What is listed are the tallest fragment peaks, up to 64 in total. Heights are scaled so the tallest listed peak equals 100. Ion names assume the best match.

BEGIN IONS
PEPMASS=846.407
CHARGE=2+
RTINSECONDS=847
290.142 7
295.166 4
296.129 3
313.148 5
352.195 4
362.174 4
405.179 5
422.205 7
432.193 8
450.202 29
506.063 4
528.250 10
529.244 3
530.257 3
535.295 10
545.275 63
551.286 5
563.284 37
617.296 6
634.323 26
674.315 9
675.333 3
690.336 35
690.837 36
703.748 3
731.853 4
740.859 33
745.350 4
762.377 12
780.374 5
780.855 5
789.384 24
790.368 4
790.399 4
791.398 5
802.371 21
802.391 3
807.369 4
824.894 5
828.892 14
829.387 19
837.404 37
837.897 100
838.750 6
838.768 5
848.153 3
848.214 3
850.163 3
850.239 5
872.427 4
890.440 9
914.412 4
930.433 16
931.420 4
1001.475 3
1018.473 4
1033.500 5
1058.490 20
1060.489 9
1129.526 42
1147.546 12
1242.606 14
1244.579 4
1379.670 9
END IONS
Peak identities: y4 (545.275), y5 (674.315), y6 (802.371), y7 (930.433), y8 (1058.490), y9 (1129.526), y10 (1242.606), y11 (1379.670), y11^2 (690.336), y12^2 (740.859), y13^2 (789.384), b3 (313.148), b4 (450.202), b5 (563.284), b6 (634.323), b7 (762.377), b8 (890.440), b10 (1147.546), b11 (1244.579), y4-NH3 (528.250), y12-H2O^2 (731.853), y13-H2O^2 (780.374), b4-H2O (432.193), b6-NH3 (617.296), b7-NH3 (745.350), b8-H2O (872.427), b9-NH3 (1001.475), a5 (535.295), precursor-H2O^2 (837.404), precursor-NH3^2 (837.897), internal THL (352.195), y11^2 M+1 (690.837)
Matches:
* NPTHLAQQQEPWSR 0.99
PTMs: none | Calculated mass: 1690.8176 Da | Explained intensity: 80% | Bonds covered: 11 of 13 | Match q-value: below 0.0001

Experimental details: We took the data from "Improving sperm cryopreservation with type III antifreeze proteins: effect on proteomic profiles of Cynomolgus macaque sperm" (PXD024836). Recorded for this sample: organism: Macaca fascicularis; material: sperm. Peptides were generated by digestion with trypsin. Measured on timsTOF Pro.